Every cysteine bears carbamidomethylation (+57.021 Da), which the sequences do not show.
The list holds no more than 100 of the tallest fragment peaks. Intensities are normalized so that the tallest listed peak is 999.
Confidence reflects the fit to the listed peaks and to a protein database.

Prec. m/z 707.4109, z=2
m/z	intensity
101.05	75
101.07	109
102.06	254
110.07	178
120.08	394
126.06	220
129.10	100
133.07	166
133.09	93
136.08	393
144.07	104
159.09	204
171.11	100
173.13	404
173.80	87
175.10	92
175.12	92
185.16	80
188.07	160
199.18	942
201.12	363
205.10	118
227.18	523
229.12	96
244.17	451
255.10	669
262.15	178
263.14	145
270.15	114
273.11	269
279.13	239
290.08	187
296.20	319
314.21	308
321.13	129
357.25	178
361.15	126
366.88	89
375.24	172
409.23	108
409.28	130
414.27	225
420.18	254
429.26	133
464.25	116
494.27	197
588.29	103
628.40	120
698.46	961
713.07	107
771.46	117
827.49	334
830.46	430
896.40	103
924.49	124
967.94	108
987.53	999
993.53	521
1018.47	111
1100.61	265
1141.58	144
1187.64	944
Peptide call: LLSICEPLIISR [0.99]
Mods: only the fixed ones
Elemental formula: C63H112N16O18S
Calculated monoisotopic mass: 1412.8061 Da
Error: +0.8 ppm
Explained intensity: 49%
Backbone bonds with an ion: 8 of 11
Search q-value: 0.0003
Peak labels: 175.12 (y1); 262.15 (y2); 375.24 (y3); 698.46 (y6); 827.49 (y7); 987.53 (y8); 494.27 (y8^2); 1100.61 (y9); 1187.64 (y10); 227.18 (b2); 314.21 (b3); 296.20 (b3-H2O); 409.28 (b4-H2O); 199.18 (a2); 173.13 (internal-LS-CO); 201.12 (internal-LS); 290.08 (internal-CE); 361.15 (internal-SIC); 102.06 (Imm-E)

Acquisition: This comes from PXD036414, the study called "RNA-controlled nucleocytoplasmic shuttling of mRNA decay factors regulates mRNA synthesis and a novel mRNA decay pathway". Sample: Saccharomyces cerevisiae. Sample details: treatment: anti-FLAG pull-down (bait Xrn1-FLAG); extract: SDS-PAGE in-gel tryptic digest. Protein cleavage by trypsin. Instrument: Q Exactive, HCD.